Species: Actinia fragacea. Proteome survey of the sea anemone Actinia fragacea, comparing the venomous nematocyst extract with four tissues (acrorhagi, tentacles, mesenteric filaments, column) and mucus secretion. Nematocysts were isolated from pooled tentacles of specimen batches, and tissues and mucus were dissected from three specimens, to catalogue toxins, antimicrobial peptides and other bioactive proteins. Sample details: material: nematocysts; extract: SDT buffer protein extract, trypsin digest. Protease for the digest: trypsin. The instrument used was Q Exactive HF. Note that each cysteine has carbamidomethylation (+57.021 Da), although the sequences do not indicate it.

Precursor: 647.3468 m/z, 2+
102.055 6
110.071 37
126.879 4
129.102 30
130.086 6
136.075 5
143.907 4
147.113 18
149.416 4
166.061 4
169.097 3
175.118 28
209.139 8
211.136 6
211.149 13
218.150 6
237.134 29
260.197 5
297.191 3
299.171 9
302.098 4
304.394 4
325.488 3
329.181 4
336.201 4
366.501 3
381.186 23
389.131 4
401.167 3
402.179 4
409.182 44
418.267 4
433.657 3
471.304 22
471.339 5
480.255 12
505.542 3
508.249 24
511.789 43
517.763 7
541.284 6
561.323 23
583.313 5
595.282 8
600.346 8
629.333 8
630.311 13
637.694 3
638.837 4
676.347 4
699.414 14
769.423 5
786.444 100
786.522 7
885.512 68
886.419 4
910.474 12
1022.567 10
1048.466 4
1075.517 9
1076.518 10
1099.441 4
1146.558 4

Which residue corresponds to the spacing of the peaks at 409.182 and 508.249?
The gap amounts to 99.067; the matching residue is valine (V) at residue mass 99.068.

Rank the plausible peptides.
GDVHVSVEPAKR, 0.99

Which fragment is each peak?
175.118: y1, 471.304: y4, 600.346: y5, 699.414: y6, 786.444: y7, 885.512: y8, 1022.567: y9, 511.789: y9^2+, 561.323: y10^2+, 409.182: b4, 508.249: b5, 595.282: b6, 583.313: y5-NH3, 769.423: y7-NH3, 381.186: a4, 480.255: a5, 638.837: p-NH3^2+, 169.097: int(PA), 209.139: int(VH-CO), 237.134: int(VH), 297.191: int(PAK), 336.201: int(VHV), 102.055: Imm-E, 110.071: Imm-H

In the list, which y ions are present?
y1, y4, y5, y6, y7, y8, y9 and y10.

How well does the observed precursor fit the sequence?
m/z calculated: 647.3491. Resulting error: -3.6 ppm.

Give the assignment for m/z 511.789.
At m/z 511.789: y9^2+, corresponding to the last 9 residues (HVSVEPAKR), charge 2+.

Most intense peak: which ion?
Ion: y7. m/z: 786.444. Corresponds to the last 7 residues (SVEPAKR), charge 1+.